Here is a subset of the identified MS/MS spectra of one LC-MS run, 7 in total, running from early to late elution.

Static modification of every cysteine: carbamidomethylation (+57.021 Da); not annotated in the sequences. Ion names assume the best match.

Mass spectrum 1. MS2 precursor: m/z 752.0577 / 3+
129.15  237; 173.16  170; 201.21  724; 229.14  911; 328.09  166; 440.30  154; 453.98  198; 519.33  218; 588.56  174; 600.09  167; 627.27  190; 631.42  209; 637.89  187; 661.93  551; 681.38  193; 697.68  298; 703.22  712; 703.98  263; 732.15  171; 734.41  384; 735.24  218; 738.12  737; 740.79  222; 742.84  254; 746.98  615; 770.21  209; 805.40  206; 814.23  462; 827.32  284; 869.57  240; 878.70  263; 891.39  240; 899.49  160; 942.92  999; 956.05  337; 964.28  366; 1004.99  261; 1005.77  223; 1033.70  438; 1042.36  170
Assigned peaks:
- b5 2+, 229.14
- b4 or y3-H2O, 328.09
- b5-NH3, 440.30
- b7, 627.27
- y14 2+, 814.23
- y16 2+, 899.49
- y17 2+, 964.28
Best match: AAKGEVAEDWSPEVRIGLNGR
How sure: 90%
Protein: Transcription-repair-coupling factor (mfd, B7KRX3) | Residues: 960-980

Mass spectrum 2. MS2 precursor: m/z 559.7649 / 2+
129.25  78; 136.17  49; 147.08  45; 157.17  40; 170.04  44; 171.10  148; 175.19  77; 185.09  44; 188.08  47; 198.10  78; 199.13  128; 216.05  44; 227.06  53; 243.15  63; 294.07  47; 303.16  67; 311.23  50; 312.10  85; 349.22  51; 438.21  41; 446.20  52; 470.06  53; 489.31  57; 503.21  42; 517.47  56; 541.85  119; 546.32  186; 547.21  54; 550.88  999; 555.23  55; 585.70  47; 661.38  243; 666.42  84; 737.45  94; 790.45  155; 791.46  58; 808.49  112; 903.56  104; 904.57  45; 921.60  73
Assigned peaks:
- y1-H2O, 157.17
- y1, 175.19
- a2, 188.08
- b2-H2O, 198.10
- b2-NH3, 199.13
- b2, 216.05
- y2, 303.16
- b3-H2O, 311.23
- b3-NH3, 312.10
- y3, 489.31
- y4, 546.32
- y4 isotope, 547.21
- prec-H2O 2+, 550.88
- b5-H2O, 555.23
- y5, 661.38
- y6, 790.45
- y6 isotope, 791.46
- y7, 903.56
- y7 isotope, 904.57
Best match: QSLEDGWQR
How sure: 99%

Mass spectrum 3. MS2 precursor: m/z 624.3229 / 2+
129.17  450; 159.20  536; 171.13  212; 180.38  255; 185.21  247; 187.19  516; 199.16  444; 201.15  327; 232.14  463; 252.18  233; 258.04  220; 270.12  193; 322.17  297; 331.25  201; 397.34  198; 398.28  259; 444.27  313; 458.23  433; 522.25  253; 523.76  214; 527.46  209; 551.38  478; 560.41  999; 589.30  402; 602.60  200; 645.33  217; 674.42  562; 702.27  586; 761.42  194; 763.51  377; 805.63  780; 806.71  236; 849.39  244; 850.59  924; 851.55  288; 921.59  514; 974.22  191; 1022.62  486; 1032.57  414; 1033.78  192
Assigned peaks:
- b2, 129.17
- y2, 322.17
- b5, 398.28
- y4, 522.25
- y11 2+, 560.41
- y7, 763.51
- y8, 850.59
- y8 isotope, 851.55
- y9, 921.59
- y10, 1022.62
Best match: GAPTASGLAAEFR
How sure: 99%

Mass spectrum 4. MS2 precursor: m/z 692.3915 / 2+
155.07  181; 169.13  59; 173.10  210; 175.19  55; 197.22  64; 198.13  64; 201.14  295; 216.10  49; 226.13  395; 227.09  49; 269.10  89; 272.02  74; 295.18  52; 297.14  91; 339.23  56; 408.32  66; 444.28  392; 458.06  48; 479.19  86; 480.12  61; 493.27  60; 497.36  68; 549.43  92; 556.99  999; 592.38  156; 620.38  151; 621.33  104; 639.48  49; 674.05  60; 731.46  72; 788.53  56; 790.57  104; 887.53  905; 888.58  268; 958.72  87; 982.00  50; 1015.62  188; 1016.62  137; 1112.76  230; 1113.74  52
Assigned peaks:
- a2, 173.10
- y1, 175.19
- b2, 201.14
- b5-H2O, 408.32
- y9 2+, 444.28
- b6-H2O, 479.19
- b6, 497.36
- y5, 549.43
- y12 2+, 556.99
- y13 2+, 592.38
- y6, 620.38
- y8, 790.57
- y9, 887.53
- y9 isotope, 888.58
- y10, 958.72
- y11, 1015.62
- y11 isotope, 1016.62
- y12, 1112.76
- y12 isotope, 1113.74
Best match: SLAPGAPVAAFGGLR
How sure: 99%

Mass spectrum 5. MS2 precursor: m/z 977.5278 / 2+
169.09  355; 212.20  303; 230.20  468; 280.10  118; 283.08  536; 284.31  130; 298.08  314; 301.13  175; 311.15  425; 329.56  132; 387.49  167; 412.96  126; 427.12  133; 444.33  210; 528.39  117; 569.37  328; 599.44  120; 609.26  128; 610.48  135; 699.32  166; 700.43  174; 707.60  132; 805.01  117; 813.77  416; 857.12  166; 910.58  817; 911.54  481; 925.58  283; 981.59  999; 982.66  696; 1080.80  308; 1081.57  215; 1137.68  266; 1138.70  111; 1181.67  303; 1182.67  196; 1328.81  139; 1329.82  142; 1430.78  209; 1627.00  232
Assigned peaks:
- b3-H2O, 212.20
- b3, 230.20
- a4, 301.13
- y4, 444.33
- y7, 700.43
- y16 2+, 813.77
- y9, 910.58
- y9 isotope, 911.54
- y10, 981.59
- y10 isotope, 982.66
- y11, 1080.80
- y12, 1181.67
- y12 isotope, 1182.67
- y13, 1328.81
- y13 isotope, 1329.82
Best match: AGTVPVTFTVAPIGAQGPDR
How sure: 99%
Protein: DUF1775 domain-containing protein (KEC54_08050, A0AAX3WMQ2) | Residues: 321-340

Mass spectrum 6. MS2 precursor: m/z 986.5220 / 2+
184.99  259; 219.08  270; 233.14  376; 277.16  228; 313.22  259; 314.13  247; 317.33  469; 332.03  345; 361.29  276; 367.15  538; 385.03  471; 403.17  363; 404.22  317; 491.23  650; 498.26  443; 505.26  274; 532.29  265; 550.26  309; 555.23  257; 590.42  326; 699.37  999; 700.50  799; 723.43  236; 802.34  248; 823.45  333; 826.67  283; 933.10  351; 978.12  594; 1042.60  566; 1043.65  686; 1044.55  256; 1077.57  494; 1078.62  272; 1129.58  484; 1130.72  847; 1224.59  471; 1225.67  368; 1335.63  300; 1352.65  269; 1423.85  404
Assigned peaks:
- b3, 313.22
- y3, 317.33
- b4-NH3, 367.15
- b5-NH3 or y5-NH3, 498.26
- b6-NH3, 555.23
- y7, 699.37
- y10, 1042.60
- y11, 1129.58
- b14-H2O, 1352.65
Best match: QIAAMGGDVSPFVPSVVAAR
How sure: 90%
Protein: Phosphopantetheine adenylyltransferase (coaD, B7KU03) | Residues: 140-159

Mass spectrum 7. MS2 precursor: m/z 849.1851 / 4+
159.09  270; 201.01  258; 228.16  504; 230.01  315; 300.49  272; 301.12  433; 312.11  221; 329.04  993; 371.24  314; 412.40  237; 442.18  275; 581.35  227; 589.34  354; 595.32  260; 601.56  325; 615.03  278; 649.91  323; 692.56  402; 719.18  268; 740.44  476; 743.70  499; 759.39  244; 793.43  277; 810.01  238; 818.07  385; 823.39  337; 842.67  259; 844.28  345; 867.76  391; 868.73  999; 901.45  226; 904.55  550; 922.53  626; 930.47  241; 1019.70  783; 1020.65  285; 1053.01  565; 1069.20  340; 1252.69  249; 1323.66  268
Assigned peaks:
- b2, 228.16
- y2, 312.11
- y5, 581.35
- y14 2+, 719.18
- b8-NH3, 823.39
- y17 2+, 868.73
- y9, 922.53
- y12, 1252.69
- y13, 1323.66
Best match: LNMPIIASAMDTVTEAPMAIAMAQNGGLGVIHR
How sure: 90%
Protein: Inosine-5'-monophosphate dehydrogenase (guaB, A0A1S1P243) | Residues: 44-76

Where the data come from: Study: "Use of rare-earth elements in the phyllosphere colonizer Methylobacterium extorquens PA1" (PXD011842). Sample source (organism): Methylorubrum extorquens PA1. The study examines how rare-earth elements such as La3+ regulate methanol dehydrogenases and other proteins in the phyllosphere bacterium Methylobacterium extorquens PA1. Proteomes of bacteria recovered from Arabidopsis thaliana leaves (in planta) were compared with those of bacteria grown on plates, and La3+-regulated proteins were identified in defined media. Conditions of this sample: strain: PA1; material: bacterial cells. The sample was digested using trypsin. Spectra were acquired by HCD fragmentation; the instrument was Orbitrap Fusion. Expect fragment mass errors of up to 0.5 m/z.